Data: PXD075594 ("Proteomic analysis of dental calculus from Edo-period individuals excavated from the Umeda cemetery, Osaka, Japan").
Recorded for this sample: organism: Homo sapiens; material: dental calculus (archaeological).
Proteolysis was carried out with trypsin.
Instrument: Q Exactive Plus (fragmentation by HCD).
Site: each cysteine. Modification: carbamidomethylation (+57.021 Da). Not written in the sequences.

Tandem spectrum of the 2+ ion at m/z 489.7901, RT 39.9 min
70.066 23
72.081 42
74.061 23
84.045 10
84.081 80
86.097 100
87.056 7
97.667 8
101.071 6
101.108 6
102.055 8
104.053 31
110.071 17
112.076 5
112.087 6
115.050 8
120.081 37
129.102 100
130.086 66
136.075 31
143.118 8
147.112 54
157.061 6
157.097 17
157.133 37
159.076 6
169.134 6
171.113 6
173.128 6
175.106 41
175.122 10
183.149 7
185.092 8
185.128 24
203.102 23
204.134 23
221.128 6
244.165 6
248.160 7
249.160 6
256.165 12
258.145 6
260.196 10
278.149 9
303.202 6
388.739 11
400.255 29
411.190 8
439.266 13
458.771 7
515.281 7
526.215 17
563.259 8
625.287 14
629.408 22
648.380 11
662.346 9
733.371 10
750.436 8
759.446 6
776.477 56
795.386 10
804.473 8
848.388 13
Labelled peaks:
imm V: 72.081
a1: 74.061
imm K-NH3: 84.081
imm L/I: 86.097
imm K: 101.108
imm R-NH3: 112.087
imm F: 120.081
y1-H2O: 129.102
y1-NH3: 130.086
internal-IG-CO: 143.118
y1: 147.112
internal-GV: 157.097
internal-IG: 171.113
a2: 175.106
b2-H2O: 185.092
b2: 203.102
y3: 303.202
y7++: 388.739
y8++: 439.266
y6: 629.408
y7-NH3: 759.446
y7: 776.477
Top candidate: TTFGRIGVK
ID confidence: 0.70
Alternatives: TTFGRLGVK 0.25
The I/L forms fit the peaks equally well.
Neutral mass: 977.566 Da